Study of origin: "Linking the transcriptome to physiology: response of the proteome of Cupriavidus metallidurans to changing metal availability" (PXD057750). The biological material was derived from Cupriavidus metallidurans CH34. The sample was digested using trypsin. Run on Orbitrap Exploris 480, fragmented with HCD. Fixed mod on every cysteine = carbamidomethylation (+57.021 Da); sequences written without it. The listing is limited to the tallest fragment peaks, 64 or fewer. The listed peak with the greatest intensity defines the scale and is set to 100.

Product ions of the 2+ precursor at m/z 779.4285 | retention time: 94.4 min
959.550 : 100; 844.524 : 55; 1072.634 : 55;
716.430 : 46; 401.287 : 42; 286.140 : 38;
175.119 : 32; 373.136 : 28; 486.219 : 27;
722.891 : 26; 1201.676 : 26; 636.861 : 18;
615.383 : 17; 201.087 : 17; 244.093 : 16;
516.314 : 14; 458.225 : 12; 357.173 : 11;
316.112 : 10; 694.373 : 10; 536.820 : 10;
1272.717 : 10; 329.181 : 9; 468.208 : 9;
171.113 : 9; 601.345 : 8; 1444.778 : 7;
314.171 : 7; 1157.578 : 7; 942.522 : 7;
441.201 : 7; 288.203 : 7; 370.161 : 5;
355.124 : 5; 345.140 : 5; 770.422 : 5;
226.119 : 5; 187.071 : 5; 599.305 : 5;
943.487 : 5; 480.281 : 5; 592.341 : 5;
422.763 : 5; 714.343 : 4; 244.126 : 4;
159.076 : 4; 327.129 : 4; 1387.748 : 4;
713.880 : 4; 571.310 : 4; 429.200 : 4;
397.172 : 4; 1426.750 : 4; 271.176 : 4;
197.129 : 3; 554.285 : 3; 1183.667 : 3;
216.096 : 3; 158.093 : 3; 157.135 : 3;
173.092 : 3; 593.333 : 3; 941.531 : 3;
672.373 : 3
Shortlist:
  IGDAEIDKTVDILR [very strong]
Modified residues: none
Theoretical neutral mass: 1556.8410 Da
Bonds covered: 13 of 13
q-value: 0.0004
Protein's organism: Cupriavidus metallidurans
Cleavage: one end was not made by the enzyme
Labelled peaks: 175.119 is y1 | 288.203 is y2 | 401.287 is y3 | 516.314 is y4 | 615.383 is y5 | 716.430 is y6 | 844.524 is y7 | 422.763 is y7++ | 959.550 is y8 | 480.281 is y8++ | 1072.634 is y9 | 536.820 is y9++ | 1201.676 is y10 | 601.345 is y10++ | 1272.717 is y11 | 636.861 is y11++ | 1387.748 is y12 | 694.373 is y12++ | 1444.778 is y13 | 722.891 is y13++ | 171.113 is b2 | 286.140 is b3 | 357.173 is b4 | 486.219 is b5 | 599.305 is b6 | 1157.578 is b11 | 158.093 is y1-NH3 | 271.176 is y2-NH3 | 941.531 is y8-H2O | 942.522 is y8-NH3 | 1183.667 is y10-H2O | 592.341 is y10-H2O++ | 1426.750 is y13-H2O | 713.880 is y13-H2O++ | 468.208 is b5-H2O | 329.181 is a4 | 458.225 is a5 | 571.310 is a6 | 770.422 is precursor-H2O++ | 159.076 is internal DA-CO | 173.092 is internal AE-CO | 187.071 is internal DA | 201.087 is internal AE | 244.093 is internal GDA | 314.171 is internal AEI | 316.112 is internal DAE | 373.136 is internal GDAE | 429.200 is internal DAEI